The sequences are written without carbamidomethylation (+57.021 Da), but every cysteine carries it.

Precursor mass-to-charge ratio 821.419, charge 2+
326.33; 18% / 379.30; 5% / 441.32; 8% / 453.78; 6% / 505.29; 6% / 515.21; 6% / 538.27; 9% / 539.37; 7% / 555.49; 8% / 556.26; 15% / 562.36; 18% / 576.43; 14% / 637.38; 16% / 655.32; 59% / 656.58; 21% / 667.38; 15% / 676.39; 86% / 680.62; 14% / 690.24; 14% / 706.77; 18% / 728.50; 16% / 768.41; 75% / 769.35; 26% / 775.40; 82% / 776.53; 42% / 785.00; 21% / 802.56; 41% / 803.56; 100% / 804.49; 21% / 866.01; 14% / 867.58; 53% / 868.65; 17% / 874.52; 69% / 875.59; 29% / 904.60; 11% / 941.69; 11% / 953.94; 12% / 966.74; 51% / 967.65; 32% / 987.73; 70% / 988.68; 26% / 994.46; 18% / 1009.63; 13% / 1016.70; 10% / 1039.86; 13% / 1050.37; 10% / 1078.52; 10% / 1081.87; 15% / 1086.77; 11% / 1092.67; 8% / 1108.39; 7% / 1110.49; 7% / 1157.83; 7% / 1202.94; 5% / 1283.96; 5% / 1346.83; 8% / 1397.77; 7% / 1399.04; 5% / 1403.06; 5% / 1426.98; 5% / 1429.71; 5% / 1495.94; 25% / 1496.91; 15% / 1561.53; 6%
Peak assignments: 676.39 -> y_7 | 775.40 -> y_8 | 768.41 -> b_7 | 987.73 -> y_10 | 874.52 -> y_9 | 655.32 -> b_6 | 867.58 -> b_8 | 966.74 -> b_9 | 776.53 -> y_8 isotope | 967.65 -> b_9 isotope | 875.59 -> y_9 isotope | 988.68 -> y_10 isotope | 769.35 -> b_7 isotope | 562.36 -> y_6 | 706.77 -> y_14 2+ | 868.65 -> b_8 isotope | 637.38 -> b_6-H2O | 556.26 -> b_5 | 1086.77 -> y_11 | 538.27 -> b_5-H2O | 441.32 -> b_4 | 379.30 -> y_8-H2O 2+
Interpretation: [Formyl]-DSPLDVIVVNDSGGVK
Reliability: moderate, 65%
Not ruled out: DS[Formyl]PLDVIVVNDSGGVK [very low, 25%]; none of these [very low, 10%]
The fragments leave the site open.
Observed mass: 1640.823 Da

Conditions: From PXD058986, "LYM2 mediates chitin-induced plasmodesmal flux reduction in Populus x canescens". Species sampled: Populus tremula x Populus alba. Recorded for this sample: strain: INRA 717-1B4; material: leaf; extract: chitin bead affinity pull-down, SDS-PAGE gel slice in-gel tryptic digest. The digesting enzyme was trypsin. Source instrument: LTQ Orbitrap Velos. Fragment m/z values are accurate only to about 0.5.